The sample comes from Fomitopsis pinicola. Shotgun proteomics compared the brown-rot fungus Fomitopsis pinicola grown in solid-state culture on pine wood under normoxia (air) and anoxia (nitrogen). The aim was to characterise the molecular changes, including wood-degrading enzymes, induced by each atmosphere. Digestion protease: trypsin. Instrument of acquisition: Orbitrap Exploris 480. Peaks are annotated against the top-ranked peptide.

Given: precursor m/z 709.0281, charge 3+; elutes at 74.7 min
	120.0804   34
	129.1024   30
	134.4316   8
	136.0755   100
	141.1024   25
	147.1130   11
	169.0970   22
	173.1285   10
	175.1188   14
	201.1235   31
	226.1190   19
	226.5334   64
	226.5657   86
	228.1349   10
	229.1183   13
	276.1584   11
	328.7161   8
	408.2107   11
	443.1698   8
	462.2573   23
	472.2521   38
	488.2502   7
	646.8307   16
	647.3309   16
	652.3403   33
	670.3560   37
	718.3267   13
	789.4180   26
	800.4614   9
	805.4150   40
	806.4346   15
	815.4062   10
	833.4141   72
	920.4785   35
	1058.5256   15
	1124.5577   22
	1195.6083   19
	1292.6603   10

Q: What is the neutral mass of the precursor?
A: It is 2124.062 Da, since (m/z − 1.00728) × 3 gives that value.

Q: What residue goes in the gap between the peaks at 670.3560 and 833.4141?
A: The spacing of 163.0581 matches tyrosine (Y), whose residue mass is 163.0633.

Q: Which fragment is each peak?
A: 147.1130 [y1], 276.1584 [y2], 462.2573 [y4], 920.4785 [y8], 1124.5577 [y10], 1195.6083 [y11], 1292.6603 [y12], 646.8307 [y12++], 472.2521 [b4], 670.3560 [b6], 833.4141 [b7], 1058.5256 [b10], 129.1024 [y1-H2O], 120.0804 [b2-NH3++], 652.3403 [b6-H2O], 815.4062 [b7-H2O], 408.2107 [b7-H2O++], 141.1024 [PA-CO internal], 169.0970 [PA internal], 173.1285 [IS-CO internal], 201.1235 [IS internal], 226.1190 [PAG internal], 229.1183 [VE internal], 136.0755 [Y immonium], 647.3309 [y12++ 13C]

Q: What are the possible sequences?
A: VRTDPTYPAGFMDVISVEK (0.99)

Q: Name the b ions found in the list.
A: b4, b6, b7 and b10.

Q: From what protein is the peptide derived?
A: 40S ribosomal protein S4 (FOMPIDRAFT_1022605, S8EEK6, Fomitopsis schrenkii), residues 58 to 76.

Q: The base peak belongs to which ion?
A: For m/z 136.0755, the assignment is Y immonium: the immonium ion of tyrosine.